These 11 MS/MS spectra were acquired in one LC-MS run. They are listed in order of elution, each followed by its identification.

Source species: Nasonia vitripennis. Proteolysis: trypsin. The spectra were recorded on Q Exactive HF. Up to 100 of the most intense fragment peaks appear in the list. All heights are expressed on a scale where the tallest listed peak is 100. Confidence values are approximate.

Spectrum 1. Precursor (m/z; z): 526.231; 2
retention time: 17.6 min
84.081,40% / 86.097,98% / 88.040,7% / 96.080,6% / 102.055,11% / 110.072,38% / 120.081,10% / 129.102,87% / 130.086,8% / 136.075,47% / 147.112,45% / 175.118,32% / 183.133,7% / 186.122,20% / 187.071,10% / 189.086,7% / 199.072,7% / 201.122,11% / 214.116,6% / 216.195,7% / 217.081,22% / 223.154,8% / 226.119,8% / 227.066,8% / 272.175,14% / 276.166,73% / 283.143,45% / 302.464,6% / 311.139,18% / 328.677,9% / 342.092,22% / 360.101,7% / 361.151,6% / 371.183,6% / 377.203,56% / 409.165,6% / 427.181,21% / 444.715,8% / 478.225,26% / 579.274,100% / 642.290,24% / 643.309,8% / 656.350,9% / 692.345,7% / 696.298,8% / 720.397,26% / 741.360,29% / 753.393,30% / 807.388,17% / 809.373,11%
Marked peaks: y1 (175.118), y2 (276.166), y4 (478.225), y5 (579.274), y6 (692.345), y7 (807.388), b3 (360.101), b2-18 (227.066), b3-18 (342.092), a1 (102.055), a2 (217.081), Imm-L/I (86.097), Imm-D (88.040)
Peptide call: EDDITSDTR - very strong
Elemental formula: C40H66N12O21
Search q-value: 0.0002
Residues whose order the peaks leave open: E1-D2, S6-D7

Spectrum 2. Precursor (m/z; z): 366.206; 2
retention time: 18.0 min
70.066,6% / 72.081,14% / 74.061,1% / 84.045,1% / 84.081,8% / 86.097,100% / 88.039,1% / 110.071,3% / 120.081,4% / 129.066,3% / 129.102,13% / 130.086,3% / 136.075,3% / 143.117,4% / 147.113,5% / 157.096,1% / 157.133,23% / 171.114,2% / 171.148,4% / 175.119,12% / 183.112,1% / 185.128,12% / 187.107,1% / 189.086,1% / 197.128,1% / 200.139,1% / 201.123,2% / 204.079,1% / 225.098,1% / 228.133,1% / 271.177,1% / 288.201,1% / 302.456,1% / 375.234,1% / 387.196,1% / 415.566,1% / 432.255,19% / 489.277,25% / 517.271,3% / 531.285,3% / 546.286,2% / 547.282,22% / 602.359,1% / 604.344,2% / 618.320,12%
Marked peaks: y1 (175.119), y2 (288.201), y3 (375.234), y4 (432.255), y5 (547.282), y6 (618.320), b2 (185.128), y2-17 (271.177), a2 (157.133), SI-18 internal (183.112), SI internal (201.123), Imm-L/I (86.097), Imm-D (88.039)
Peptide call: LADGSIR - very strong
Elemental formula: C30H54N10O11
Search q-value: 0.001
Organism: Nasonia vitripennis
Residues whose order the peaks leave open: none

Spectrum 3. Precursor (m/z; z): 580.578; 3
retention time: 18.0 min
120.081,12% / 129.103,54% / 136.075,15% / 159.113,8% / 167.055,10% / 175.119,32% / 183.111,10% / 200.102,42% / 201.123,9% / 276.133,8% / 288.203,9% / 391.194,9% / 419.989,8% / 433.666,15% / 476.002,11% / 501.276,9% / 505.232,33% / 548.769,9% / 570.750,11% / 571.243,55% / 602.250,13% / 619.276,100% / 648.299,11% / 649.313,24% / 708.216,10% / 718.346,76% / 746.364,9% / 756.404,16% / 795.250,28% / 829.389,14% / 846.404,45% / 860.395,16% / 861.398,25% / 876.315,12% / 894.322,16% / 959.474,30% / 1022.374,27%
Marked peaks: y1 (175.119), y3 (391.194), y4 (505.232), y5 (619.276), y6 (718.346), y7 (846.404), b5 (708.216), b6 (795.250), b7 (894.322), b8 (1022.374), y5-17 (602.250), y7-17 (829.389), b7-18 (876.315), Imm-Y (136.075)
Peptide call: SC(cam)YHC(cam)SVQVNNSER - very strong
Elemental formula: C68H106N24O26S2
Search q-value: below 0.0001
Residues whose order the peaks leave open: S1-C5, S12-E13

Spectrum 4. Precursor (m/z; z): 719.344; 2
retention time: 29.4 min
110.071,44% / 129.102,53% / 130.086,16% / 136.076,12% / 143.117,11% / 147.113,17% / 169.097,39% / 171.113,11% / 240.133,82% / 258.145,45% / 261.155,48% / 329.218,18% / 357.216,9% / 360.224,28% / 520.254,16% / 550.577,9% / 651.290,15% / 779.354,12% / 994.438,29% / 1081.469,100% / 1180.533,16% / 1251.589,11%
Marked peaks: y1 (147.113), y3 (261.155), y4 (360.224), y5 (520.254), y6 (651.290), y7 (779.354), y9 (994.438), y10 (1081.469), y11 (1180.533), y12 (1251.589), b3 (258.145), b4 (357.216), y1-18 (129.102), y1-17 (130.086), b2-18 (169.097), b3-18 (240.133), a4 (329.218), AV-28 internal (143.117), AV internal (171.113)
Peptide call: VSAVSSQQMC(cam)VGGK - very strong
Elemental formula: C57H100N18O21S2
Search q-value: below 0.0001
Residues whose order the peaks leave open: V1-S2, S6-Q7

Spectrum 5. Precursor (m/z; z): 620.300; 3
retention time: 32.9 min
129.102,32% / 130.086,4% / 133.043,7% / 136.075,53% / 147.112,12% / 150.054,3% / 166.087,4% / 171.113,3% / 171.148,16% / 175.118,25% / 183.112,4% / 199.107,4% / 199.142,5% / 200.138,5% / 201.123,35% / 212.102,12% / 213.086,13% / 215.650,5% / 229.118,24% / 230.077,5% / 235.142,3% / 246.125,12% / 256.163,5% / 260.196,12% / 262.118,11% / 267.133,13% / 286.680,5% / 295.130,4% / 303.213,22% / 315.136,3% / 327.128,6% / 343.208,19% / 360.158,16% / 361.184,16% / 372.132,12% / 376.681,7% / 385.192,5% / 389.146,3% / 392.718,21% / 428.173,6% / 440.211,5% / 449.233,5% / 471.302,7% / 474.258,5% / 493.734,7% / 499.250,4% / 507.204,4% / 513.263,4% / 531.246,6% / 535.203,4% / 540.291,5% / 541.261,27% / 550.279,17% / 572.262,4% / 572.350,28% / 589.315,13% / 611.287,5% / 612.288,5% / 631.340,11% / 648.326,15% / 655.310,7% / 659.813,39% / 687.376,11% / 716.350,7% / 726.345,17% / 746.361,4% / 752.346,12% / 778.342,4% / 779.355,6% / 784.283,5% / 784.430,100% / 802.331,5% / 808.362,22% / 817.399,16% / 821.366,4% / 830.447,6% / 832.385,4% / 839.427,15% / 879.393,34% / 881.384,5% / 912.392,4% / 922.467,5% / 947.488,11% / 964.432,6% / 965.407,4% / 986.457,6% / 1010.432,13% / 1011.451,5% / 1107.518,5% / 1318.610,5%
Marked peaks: y1 (175.118), y3 (343.208), y4 (471.302), y5 (572.350), y5^2 (286.680), y6 (687.376), y7 (784.430), y7^2 (392.718), y8 (947.488), y9 (1107.518), y10^2 (611.287), y11 (1318.610), y11^2 (659.813), y12^2 (716.350), b2 (199.107), b4 (428.173), b5 (541.261), b7 (752.346), b8 (912.392), a2 (171.113), a5 (513.263), PDN internal (327.128), PNC(cam) internal (372.132), PDNL internal (440.211), Imm-C(cam) (133.043), Imm-Y (136.075)
Peptide call: TPDNLPNC(cam)YPDTKPAR - very strong
Elemental formula: C79H123N23O27S
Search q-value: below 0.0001
Organism: Nasonia vitripennis
Residues whose order the peaks leave open: T1-P2, D3-N4, P14-A15

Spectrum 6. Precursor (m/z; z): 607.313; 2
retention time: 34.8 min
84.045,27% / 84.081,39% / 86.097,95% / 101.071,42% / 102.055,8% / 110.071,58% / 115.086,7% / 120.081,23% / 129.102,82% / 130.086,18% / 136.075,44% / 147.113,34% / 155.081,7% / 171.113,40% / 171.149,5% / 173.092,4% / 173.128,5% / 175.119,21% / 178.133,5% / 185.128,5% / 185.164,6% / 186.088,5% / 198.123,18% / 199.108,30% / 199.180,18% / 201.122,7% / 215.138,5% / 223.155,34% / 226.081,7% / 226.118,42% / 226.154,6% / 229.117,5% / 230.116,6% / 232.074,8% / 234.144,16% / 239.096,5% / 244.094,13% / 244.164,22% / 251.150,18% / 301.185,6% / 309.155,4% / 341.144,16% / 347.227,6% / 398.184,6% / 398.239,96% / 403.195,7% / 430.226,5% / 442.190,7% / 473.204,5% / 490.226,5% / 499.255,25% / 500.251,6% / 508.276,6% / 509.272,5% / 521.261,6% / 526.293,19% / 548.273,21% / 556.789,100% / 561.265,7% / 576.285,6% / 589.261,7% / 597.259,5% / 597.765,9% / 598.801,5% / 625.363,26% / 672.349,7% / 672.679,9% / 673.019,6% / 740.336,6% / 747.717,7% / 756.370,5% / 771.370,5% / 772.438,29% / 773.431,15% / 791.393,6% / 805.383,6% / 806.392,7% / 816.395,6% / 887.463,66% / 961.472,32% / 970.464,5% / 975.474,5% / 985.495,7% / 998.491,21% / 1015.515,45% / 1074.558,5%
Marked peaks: y1 (147.113), y2 (244.164), y3 (301.185), y4 (398.239), y5 (526.293), y6 (625.363), y7 (772.438), y8 (887.463), y9 (1015.515), y10^2 (556.789), b2 (199.108), b4 (442.190), b5 (589.261), b7 (816.395), b9 (970.464), y1-18 (129.102), y1-17 (130.086), y2-18 (226.154), y5-17 (509.272), y9-17 (998.491), y9-18^2 (499.255), y10-17^2 (548.273), b3-18 (309.155), a2 (171.113), a5 (561.265), parent-17^2 (598.801), PG internal (155.081), PQ-28 internal (198.123), PQ internal (226.118), QD internal (244.094), PQD internal (341.144), QDFV internal (490.226), Imm-Q-17 (84.045), Imm-K-17 (84.081), Imm-Q (101.071), Imm-F (120.081)
Peptide call: TPQDFVQPGPK - very strong
Elemental formula: C55H84N14O17
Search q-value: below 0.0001
Organism: Nasonia vitripennis
Residues whose order the peaks leave open: none

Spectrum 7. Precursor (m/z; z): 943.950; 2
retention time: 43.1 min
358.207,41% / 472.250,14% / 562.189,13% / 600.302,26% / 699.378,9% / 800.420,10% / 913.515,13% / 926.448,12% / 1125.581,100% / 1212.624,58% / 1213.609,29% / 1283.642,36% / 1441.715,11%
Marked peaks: y4 (358.207), y5 (472.250), y6 (600.302), y7 (699.378), y8 (800.420), y9 (913.515), y11 (1125.581), y12 (1212.624), y13 (1283.642), y15 (1441.715)
Peptide call: IDC(cam)GSAASPDLTVQNPGGK - very strong
Elemental formula: C77H127N23O30S
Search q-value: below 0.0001
Organism: Nasonia vitripennis
Residues whose order the peaks leave open: I1-G4, S5-A6, P9-D10, P16-K19

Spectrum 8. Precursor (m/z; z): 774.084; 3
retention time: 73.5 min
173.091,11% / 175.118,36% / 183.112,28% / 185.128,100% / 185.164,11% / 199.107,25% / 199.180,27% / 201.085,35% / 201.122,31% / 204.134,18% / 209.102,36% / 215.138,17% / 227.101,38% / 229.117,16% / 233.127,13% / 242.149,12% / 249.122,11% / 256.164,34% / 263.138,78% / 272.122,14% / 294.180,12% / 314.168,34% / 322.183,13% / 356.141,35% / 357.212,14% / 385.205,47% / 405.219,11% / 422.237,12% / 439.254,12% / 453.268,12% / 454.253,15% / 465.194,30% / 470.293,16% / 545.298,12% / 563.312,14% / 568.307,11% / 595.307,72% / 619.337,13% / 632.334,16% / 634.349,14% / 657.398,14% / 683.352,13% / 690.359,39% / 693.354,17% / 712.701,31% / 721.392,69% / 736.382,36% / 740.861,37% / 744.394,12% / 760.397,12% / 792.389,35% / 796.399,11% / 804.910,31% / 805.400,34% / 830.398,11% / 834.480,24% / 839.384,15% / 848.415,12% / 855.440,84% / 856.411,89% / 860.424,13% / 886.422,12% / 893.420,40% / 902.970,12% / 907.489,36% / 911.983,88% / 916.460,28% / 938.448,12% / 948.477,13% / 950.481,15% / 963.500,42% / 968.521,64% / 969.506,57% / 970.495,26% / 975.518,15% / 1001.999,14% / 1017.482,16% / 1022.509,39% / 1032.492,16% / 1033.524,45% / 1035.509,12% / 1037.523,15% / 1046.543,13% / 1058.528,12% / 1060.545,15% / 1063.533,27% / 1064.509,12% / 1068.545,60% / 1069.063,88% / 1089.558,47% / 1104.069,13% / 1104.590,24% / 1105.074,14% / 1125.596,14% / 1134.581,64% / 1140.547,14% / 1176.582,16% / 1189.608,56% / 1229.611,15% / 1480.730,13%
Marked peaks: y2 (294.180), y3 (422.237), y5 (693.354), y7 (907.489), y7^2 (454.253), y8 (1022.509), y9^2 (568.307), y12 (1480.730), y12^2 (740.861), y13^2 (804.910), y14^2 (855.440), y15^2 (911.983), y16^2 (968.521), y18^2 (1068.545), y19^2 (1104.069), y19^3 (736.382), b2 (185.128), b3 (256.164), b4 (385.205), y3-17 (405.219), y13-17^2 (796.399), y15-18^2 (902.970), a4 (357.212), AAE internal (272.122), AEL internal (314.168)
Peptide call: LAAELLTKTDELDTLRDQFK - very strong
Elemental formula: C102H170N26O35
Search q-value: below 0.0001
Residues whose order the peaks leave open: T9-E11, T14-L15, R16-D17, F19-K20

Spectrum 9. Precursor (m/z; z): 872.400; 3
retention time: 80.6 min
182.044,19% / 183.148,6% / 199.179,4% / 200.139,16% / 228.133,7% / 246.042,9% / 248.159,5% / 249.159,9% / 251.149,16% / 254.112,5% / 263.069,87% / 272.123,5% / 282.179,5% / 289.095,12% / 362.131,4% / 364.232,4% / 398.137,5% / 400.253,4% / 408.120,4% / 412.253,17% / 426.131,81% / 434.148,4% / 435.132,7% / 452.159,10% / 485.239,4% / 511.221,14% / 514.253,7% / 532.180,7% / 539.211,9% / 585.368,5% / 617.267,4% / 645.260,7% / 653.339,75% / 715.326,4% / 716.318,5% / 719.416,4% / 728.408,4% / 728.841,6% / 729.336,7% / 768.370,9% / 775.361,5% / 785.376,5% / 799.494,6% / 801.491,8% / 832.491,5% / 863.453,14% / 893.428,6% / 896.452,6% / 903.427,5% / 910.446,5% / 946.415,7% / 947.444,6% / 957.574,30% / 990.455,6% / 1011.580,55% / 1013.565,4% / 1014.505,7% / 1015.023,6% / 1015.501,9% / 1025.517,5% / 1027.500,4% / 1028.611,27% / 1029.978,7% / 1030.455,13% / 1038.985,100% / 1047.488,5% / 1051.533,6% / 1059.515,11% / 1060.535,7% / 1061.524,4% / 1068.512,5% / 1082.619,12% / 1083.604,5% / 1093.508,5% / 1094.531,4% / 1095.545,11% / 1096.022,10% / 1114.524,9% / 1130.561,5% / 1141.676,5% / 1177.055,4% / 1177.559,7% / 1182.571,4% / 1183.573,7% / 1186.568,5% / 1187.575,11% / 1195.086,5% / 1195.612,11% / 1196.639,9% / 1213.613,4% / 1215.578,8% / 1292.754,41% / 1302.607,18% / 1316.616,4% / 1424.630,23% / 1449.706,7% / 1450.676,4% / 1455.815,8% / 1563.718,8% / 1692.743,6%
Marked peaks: y5 (653.339), y6 (768.370), y7 (896.452), y8 (1027.500), y8^2 (514.253), y9 (1114.524), y10 (1215.578), y11 (1302.607), y13 (1563.718), y14 (1692.743), y15^2 (903.427), y17^2 (990.455), y18^2 (1038.985), y20^2 (1177.055), b2 (263.069), b3 (426.131), b4 (539.211), b18^2 (1030.455), y18-18^2 (1029.978), b3-64 (362.131), b3-18 (408.120), a3 (398.137), a4 (511.221), PSS-18 internal (254.112), PSS internal (272.123), y20^2 13C (1177.559)
Peptide call: DM(ox)YIPSSLENFSTSMKDPAFYR - very strong
Elemental formula: C116H171N27O38S2
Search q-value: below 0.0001
Organism: Nasonia vitripennis
Residues whose order the peaks leave open: D1-M2, N10-F11, A19-R22
Probable co-eluting peptide: NEFGRPSSALQEGTIAGVDVVLLSR, charge 3, m/z 872.47; its peaks: y9 (957.574), y10 (1028.611), b10 (1059.515), b11 (1187.575), b12 (1316.616)

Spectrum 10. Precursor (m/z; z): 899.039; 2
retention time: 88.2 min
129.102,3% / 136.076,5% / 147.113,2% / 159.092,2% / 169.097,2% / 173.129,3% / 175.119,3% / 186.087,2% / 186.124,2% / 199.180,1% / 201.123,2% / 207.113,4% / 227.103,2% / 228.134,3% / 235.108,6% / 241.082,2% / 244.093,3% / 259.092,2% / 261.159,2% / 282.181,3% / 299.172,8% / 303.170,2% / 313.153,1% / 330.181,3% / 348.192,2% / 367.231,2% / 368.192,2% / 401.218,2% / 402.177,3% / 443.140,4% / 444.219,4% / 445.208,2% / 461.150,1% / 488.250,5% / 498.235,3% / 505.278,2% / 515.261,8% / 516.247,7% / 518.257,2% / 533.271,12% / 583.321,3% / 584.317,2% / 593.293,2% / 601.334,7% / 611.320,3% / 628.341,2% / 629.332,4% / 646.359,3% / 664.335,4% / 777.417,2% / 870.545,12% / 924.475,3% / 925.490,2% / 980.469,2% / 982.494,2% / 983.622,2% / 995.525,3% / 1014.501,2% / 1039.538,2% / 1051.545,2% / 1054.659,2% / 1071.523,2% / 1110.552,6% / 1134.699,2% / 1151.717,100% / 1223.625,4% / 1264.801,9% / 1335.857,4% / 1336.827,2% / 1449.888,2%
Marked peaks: y1 (175.119), y8 (870.545), y9 (983.622), y10 (1054.659), y11 (1151.717), y12 (1264.801), y13 (1335.857), y14 (1449.888), b2 (235.108), b3 (348.192), b5 (533.271), b6 (646.359), y11-17 (1134.699), b3-18 (330.181), b4-18 (444.219), b4-17 (445.208), b5-18 (515.261), b5-17 (516.247), b6-18 (628.341), b6-17 (629.332), a2 (207.113), a5 (505.278), PA internal (169.097), VT-28 internal (173.129), NA internal (186.087), VT internal (201.123), LN internal (228.134), FL internal (261.159), ALP internal (282.181), LNA internal (299.172)
Peptide call: SFLNALPALPTIVTIAR - very strong
Elemental formula: C84H141N21O22
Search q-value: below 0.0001
Organism: Nasonia vitripennis
Residues whose order the peaks leave open: S1-F2, P10-A16

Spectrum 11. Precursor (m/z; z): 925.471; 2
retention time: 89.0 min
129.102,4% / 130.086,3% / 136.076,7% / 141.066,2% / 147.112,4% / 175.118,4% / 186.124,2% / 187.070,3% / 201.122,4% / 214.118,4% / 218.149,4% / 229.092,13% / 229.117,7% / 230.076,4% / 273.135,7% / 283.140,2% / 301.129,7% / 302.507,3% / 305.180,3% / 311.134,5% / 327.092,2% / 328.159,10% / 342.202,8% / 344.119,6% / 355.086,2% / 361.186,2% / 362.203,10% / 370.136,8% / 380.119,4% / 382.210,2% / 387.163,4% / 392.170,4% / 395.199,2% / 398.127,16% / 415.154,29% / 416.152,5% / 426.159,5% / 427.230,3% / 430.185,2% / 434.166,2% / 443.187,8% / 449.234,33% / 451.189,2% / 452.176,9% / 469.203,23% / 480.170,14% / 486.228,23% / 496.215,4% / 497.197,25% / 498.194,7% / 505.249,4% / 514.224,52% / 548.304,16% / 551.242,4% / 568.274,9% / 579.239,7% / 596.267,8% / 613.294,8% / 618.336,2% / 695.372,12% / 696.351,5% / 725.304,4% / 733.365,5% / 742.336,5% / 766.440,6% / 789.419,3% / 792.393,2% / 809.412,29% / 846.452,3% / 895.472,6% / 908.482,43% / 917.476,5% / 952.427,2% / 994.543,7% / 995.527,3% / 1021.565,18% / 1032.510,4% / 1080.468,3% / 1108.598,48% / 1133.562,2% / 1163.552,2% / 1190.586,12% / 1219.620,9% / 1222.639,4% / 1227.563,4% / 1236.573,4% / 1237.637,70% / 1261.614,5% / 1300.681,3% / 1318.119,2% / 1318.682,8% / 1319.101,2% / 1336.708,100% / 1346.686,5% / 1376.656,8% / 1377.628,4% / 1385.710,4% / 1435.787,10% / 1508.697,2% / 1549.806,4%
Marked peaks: y1 (147.112), y2 (218.149), y3 (305.180), y4 (362.203), y5 (449.234), y6 (548.304), y7 (695.372), y8 (809.412), y9 (908.482), y10 (1021.565), y11 (1108.598), y12 (1237.637), y13 (1336.708), y14 (1435.787), y15 (1549.806), b2 (187.070), b4 (415.154), b5 (514.224), b6 (613.294), b7 (742.336), y1-18 (129.102), y1-17 (130.086), y2-17 (201.122), y8-17 (792.393), y12-18 (1219.620), b4-17 (398.127), b5-18 (496.215), b5-17 (497.197), b6-17 (596.267), b7-17 (725.304), a4 (387.163), a5 (486.228), NV-28 internal (186.124), NV internal (214.118), NN internal (229.092), VE internal (229.117), DN internal (230.076), NNV internal (328.159), DNN internal (344.119), VNF internal (361.186), NNVV internal (427.230), DNNV internal (443.187)
Peptide call: ADNNVVESIVNFVSGSAK - very strong
Elemental formula: C79H128N22O29
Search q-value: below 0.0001
Organism: Nasonia vitripennis
Residues whose order the peaks leave open: A1-D2